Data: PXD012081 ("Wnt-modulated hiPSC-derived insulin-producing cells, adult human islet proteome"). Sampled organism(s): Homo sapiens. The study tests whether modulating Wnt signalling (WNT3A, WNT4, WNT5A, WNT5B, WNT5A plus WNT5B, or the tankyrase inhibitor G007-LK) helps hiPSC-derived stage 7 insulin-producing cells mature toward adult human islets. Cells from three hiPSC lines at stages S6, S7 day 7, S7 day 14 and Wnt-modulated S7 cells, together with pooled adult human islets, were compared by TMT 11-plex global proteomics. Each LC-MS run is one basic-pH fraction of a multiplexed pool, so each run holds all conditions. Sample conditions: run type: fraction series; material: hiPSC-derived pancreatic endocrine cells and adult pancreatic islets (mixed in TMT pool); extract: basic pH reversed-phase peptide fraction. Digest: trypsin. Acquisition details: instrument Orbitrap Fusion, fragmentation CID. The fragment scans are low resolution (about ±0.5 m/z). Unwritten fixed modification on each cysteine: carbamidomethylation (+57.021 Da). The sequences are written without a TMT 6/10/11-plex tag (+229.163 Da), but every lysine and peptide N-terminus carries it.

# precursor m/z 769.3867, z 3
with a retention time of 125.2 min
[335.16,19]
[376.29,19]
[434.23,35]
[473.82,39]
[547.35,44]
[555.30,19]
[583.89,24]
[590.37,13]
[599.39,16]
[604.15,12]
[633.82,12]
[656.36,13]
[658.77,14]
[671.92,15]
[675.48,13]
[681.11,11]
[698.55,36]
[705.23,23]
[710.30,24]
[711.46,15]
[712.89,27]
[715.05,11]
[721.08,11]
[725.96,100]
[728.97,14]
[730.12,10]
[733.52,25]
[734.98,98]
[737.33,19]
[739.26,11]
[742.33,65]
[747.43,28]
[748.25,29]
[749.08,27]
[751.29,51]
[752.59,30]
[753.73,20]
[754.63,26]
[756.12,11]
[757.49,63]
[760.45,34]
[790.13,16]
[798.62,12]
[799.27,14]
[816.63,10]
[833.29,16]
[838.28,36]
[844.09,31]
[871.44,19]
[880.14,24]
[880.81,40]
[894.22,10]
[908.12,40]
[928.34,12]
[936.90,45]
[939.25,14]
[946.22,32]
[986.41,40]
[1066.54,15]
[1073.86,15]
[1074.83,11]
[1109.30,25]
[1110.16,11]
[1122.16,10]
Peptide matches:
- M(ox)NLTQLYGSNTAGYIVCR [0.99]
PTMs: oxidation on M1
Formula: C96[13C]4H161N26[15N]O31S2
Theoretical neutral mass: 2305.1398 Da
Mass error: -0.7 ppm
Share of listed intensity explained: 45%
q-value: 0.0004
Source protein: Nuclear pore complex protein Nup160 (NUP160, Q12769)
Taxon: Homo sapiens
Identified fragments:
335.16,y2
434.23,y3
547.35,y4
710.30,y5
838.28,y7
939.25,y8
599.39,y11++
681.11,y12++
737.33,y13++
908.12,y16++
604.15,b3
705.23,b4
833.29,b5
946.22,b6
1109.30,b7
734.98,b11++
880.81,b14++
936.90,b15++
986.41,b16++
1066.54,b17++
725.96,b11-H2O++
871.44,b14-H2O++
1110.16,b7 isotope